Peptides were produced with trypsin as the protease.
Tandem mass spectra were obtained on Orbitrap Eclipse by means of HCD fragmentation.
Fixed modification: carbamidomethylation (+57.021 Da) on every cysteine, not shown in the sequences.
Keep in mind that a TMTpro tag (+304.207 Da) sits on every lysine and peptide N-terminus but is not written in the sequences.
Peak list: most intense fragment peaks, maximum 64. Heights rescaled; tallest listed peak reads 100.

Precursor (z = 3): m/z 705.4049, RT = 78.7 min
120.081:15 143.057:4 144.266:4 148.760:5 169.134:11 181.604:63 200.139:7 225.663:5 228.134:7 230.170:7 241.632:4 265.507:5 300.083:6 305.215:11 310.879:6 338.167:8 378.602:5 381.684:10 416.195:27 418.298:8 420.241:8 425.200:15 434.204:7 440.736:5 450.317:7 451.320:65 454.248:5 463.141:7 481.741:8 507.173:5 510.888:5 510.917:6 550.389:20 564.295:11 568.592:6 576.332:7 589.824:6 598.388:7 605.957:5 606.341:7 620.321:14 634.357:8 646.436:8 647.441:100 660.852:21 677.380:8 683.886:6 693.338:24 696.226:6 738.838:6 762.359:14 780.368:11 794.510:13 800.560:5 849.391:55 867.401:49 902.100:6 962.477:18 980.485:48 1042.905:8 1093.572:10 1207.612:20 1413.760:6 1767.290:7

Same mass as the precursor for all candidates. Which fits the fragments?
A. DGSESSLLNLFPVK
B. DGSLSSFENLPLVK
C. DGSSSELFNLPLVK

(A)

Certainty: 0.99
Identified fragments:
451.320 y1
550.389 y2
647.441 y3
794.510 y4
420.241 b1
564.295 b3
693.338 b4
780.368 b5
867.401 b6
980.485 b7
1093.572 b8
1207.612 b9
762.359 b5-18
849.391 b6-18
962.477 b7-18
200.139 internal-LN-28
228.134 internal-LN
120.081 imm(F)
305.215 cleaved tag